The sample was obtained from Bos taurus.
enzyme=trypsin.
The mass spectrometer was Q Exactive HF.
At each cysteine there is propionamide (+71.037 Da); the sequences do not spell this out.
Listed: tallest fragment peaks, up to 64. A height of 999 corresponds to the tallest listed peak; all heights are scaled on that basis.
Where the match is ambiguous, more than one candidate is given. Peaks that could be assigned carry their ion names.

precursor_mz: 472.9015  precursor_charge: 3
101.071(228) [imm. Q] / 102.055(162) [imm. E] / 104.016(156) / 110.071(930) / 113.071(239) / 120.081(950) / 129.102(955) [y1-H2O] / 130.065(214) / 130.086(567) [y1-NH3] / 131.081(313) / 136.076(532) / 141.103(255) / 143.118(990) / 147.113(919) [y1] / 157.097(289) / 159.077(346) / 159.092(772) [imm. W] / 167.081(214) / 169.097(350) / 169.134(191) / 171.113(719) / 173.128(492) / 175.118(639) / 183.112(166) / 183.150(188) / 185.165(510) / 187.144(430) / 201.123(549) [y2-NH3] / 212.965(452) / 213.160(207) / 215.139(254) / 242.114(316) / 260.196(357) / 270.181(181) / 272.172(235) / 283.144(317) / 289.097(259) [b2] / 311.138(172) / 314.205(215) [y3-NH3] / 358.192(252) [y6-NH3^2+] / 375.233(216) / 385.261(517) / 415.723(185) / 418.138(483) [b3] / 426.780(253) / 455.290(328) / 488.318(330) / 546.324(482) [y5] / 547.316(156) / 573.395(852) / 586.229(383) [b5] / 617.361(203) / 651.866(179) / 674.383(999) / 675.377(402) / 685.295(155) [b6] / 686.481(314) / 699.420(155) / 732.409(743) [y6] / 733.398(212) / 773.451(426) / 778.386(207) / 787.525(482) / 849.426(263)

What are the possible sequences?
CNEPAVWSQLAK
How sure: confident
Alternatives: nothing close